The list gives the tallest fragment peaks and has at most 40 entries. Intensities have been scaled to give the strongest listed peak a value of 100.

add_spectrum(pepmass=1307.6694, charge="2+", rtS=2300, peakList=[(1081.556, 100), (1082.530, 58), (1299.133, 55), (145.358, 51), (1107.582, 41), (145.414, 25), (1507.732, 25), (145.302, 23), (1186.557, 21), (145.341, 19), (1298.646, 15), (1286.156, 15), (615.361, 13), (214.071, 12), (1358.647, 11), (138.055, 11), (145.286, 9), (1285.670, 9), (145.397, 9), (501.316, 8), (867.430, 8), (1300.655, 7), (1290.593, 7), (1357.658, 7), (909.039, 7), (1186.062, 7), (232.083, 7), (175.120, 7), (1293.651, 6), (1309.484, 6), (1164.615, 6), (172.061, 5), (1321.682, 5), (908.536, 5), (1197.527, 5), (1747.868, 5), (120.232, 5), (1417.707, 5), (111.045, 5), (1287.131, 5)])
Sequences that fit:
1) [Gln->pyro-Glu]-QILDSRGNPTVEVDVYTENGVLGR [90%]
Modified residues: cyclisation to pyroglutamate on the N-terminus
Elemental formula: C112H180N32O40
Monoisotopic mass: 2613.3035 Da
Precursor error: +7.9 ppm
Backbone bonds with an ion: 8 of 23
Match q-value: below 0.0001
From protein: Enolase (eno, F0RF21)
Location: 11-34
Annotation:
| m/z | ion |
|---|---|
| 175.120 | y1 |
| 501.316 | y5 |
| 615.361 | y6 |
| 1107.582 | y10 |
| 1321.682 | y12 |
| 1747.868 | y16 |
| 1081.556 | y20++ |
| 867.430 | b8 |
| 1164.615 | b11 |
| 1293.651 | b12 |
| 1507.732 | b14 |
| 1298.646 | parent-H2O++ |
| 1299.133 | parent-NH3++ |

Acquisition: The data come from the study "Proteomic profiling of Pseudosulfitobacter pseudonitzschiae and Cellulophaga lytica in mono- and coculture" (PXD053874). The study covers Cellulophaga lytica and Pseudosulfitobacter pseudonitzschiae. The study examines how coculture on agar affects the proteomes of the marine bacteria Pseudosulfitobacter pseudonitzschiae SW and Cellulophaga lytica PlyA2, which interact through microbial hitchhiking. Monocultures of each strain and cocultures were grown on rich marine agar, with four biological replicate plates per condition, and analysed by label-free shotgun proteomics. Sample conditions: material: cells from agar colonies; medium: RMAR agar (1.2% agar). Protein cleavage by trypsin. Instrument: Orbitrap Exploris 480; fragmentation: HCD.